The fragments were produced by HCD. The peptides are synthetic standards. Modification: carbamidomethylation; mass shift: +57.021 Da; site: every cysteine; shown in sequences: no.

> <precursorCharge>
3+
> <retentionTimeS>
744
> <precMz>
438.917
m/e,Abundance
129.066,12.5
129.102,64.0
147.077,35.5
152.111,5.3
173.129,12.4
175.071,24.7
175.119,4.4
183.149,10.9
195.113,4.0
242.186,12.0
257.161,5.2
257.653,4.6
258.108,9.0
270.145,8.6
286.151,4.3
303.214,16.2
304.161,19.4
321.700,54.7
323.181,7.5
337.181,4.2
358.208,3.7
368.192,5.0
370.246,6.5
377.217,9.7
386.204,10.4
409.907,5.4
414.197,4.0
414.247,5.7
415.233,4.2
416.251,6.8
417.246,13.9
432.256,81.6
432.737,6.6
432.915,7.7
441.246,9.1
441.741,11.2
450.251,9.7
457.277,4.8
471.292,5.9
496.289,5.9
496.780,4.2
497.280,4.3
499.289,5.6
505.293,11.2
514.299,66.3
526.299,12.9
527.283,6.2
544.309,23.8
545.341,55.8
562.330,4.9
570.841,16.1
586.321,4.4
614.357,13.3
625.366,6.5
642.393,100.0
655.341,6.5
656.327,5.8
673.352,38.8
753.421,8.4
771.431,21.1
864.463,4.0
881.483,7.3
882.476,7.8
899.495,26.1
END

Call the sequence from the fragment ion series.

Precursor (3+) at m/z 438.917: neutral mass 1313.729 Da.

Reading from the C-terminal end, the y series starts at water plus a proton (19.018):
y2 303.214: +284.196 = tentatively K + R, order unknown
y3 432.256: +129.042 = E
y4 545.341: +113.085 = L/I
y5 642.393: +97.052 = P
y6 771.431: +129.038 = E
y7 899.495: +128.064 = Q
Subtracting the last y ion from MH+: 415.24 = an unresolved gap

The b series goes from the N-terminus, and its starting value is a proton (1.007):
b2 175.071: +174.064 = a mass that would fit S + S
b4 416.251: +241.180 = tentatively K + L/I, order unknown
b5 544.309: +128.058 = Q
b6 673.352: +129.043 = E

So far the sequence reads <gap 174.064><gap 241.180>QEPLE<gap 284.196>, with masses in place of the unread parts. L stands for leucine or isoleucine, which have the same mass.

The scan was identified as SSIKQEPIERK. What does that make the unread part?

174.064: SS, 174.064 by calculation
241.180: IK, 241.179 by calculation
284.196: RK, 284.196 by calculation
The peptide's calculated mass is 1313.730 Da.

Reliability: confident
Assignments:
129.102	y1-H2O
147.077	a2
152.111	y2²⁺
175.071	b2
242.186	int IK
257.161	int KQ
258.108	int QE
270.145	b3-H2O
286.151	int ER
303.214	y2
321.700	y5²⁺
337.181	b6²⁺
368.192	int KQE-H2O
370.246	int IKQ
377.217	y6-H2O²⁺
386.204	int KQE
409.907	y10³⁺
414.247	y3-H2O
415.233	y3-NH3
416.251	b4
432.256	y3
432.915	parent-H2O³⁺
441.246	y7-H2O²⁺
441.741	y7-NH3²⁺
450.251	y7²⁺
457.277	int SIKQ
496.289	int PIER
499.289	int IKQE
505.293	y8-H2O²⁺
514.299	y8²⁺
526.299	b5-H2O
527.283	b5-NH3
544.309	b5
545.341	y4
562.330	y9-NH3²⁺
570.841	y9²⁺
614.357	y10²⁺
625.366	y5-NH3
642.393	y5
655.341	b6-H2O
656.327	b6-NH3
673.352	b6
753.421	y6-H2O
771.431	y6
881.483	y7-H2O
882.476	y7-NH3
899.495	y7